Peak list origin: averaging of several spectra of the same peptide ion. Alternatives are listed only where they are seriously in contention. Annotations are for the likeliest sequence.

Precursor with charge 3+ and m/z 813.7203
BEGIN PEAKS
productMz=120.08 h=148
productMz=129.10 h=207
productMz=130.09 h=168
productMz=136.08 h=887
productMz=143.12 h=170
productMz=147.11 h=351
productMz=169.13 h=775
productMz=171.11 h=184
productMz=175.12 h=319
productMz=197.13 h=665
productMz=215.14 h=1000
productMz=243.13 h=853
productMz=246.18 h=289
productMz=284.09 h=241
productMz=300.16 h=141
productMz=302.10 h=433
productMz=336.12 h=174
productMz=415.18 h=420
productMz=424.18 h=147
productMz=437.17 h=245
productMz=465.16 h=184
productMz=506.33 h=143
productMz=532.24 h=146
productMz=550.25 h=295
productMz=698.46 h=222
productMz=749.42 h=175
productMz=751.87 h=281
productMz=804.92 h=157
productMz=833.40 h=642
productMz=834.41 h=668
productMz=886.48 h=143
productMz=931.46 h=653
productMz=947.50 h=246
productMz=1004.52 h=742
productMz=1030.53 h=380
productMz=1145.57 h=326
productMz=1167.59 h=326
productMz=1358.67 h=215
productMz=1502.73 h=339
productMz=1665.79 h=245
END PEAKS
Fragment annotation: immonium F = 120.08 | y1-H2O = 129.10 | y1-NH3 = 130.09 | immonium Y = 136.08 | y1 = 147.11 | int PV-CO = 169.13 | int PV = 197.13 | a2 = 215.14 | b2 = 243.13 | y2 = 246.18 | int EGD-H2O = 284.09 | b3 = 300.16 | int EGD = 302.10 | int GDY = 336.12 | b4 = 415.18 | int EGDY = 465.16 | y4 = 506.33 | y6 = 749.42 | y15(2+) = 751.87 | y16(2+) = 833.40 | y7 = 886.48 | y18(2+) = 931.46 | y9 = 1030.53 | y10 = 1145.57 | y13 = 1358.67 | y15 = 1502.73 | y16 = 1665.79
Proposed peptide: IEGDYPVYGSGGVDGSHNEFLVK 99%
PTMs: none; Elemental formula: C109H159N27O37; Calculated mass: 2438.1390 Da; Cleavages seen: 14 of 22; Stretches of unproven order: I1-E2, P6-V7, G9-S10, G11-V13, G15-S16, N18-E19, F20-L21

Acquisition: The sample was taken from Escherichia coli. Fragmentation method: HCD.